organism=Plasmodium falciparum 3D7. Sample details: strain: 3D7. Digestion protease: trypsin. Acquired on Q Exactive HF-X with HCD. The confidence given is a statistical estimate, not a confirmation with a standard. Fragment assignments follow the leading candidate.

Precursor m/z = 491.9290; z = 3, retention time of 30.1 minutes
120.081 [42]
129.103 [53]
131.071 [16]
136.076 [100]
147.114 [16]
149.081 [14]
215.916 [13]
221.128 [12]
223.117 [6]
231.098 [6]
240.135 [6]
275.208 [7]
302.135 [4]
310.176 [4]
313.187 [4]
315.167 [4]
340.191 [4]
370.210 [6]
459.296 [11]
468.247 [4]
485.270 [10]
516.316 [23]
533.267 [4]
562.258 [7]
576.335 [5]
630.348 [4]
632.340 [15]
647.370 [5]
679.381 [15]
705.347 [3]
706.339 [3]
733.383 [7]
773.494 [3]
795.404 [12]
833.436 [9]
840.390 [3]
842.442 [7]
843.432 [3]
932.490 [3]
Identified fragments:
y1 +K	147.114
y2 +K	275.208
y4 +PS	459.296
y5 +G	516.316
y6 +Y	679.381
y6++	340.191
y7 +Y	842.442
b4	485.270
b5 +F	632.340
b6 +Y	795.404
y1-H2O	129.103
b2-H2O	240.135
b4-NH3	468.247
PSK internal	313.187
GPSK internal	370.210
imm. F	120.081
imm. Y	136.076
Rank 1: KENLFYYGPSKK 99%
Matched intensity: 71%; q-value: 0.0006; Measured neutral mass: 1472.765 Da; Residues the ladder does not order: K1-L4, P9-S10